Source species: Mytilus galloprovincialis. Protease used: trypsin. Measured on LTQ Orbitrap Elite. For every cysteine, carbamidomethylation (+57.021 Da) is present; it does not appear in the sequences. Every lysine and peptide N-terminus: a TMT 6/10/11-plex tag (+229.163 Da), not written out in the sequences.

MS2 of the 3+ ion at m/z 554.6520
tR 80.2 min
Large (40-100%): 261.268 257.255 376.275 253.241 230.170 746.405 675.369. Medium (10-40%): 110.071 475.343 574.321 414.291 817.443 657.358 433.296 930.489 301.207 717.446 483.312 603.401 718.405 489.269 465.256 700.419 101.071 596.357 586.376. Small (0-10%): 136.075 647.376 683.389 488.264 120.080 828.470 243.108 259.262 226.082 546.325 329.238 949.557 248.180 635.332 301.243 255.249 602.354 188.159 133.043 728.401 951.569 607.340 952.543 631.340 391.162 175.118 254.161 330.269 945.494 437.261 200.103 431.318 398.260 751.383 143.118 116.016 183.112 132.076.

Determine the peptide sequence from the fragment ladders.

Converting the precursor at m/z 554.6520 (3+) to neutral mass gives 1660.934 Da.

y-ion ladder, read starting at the C-terminus, from H2O plus a proton (19.018):
y1 376.275: +357.257 = K(+229.16)
y2 475.343: +99.068 = V
y3 603.401: +128.058 = Q
y4 717.446: +114.045 = N
From the last y ion to the whole peptide (MH+): 944.50 = a gap, left open

Reading the b ions from the N-terminus, with a proton (1.007) as the start:
b1 301.207: +300.200 = A with the terminal +229.16
b2 414.291: +113.084 = L/I
b3 574.321: +160.030 = C(+57.02)
b4 675.369: +101.048 = T
b5 746.405: +71.036 = A
b6 817.443: +71.038 = A
b7 945.494: +128.051 = Q

matched_peptide = ALCTAAQNQVK; calculated_mass = 1660.934 Da. The ladders do not distinguish L from I.

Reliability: 0.99
Ions assigned: y1 = 376.275, y2 = 475.343, y3 = 603.401, y4 = 717.446, b1 = 301.207, b2 = 414.291, b3 = 574.321, b4 = 675.369, b5 = 746.405, b6 = 817.443, b7 = 945.494, y3-17 = 586.376, y4-17 = 700.419, y5-17 = 828.470, b4-18 = 657.358, b5-18 = 728.401, a3 = 546.325, a4 = 647.376, Q immonium = 101.071, C(cam) immonium = 133.043, cleaved tag = 230.170
Likely interfering peptide: VCLVNDPRPNHSYGK, 4+, precursor 554.30. Ions: y2 = 433.296, b2 = 489.269, y3 = 596.357, b3 = 602.354, y4 = 683.389, b6 = 930.489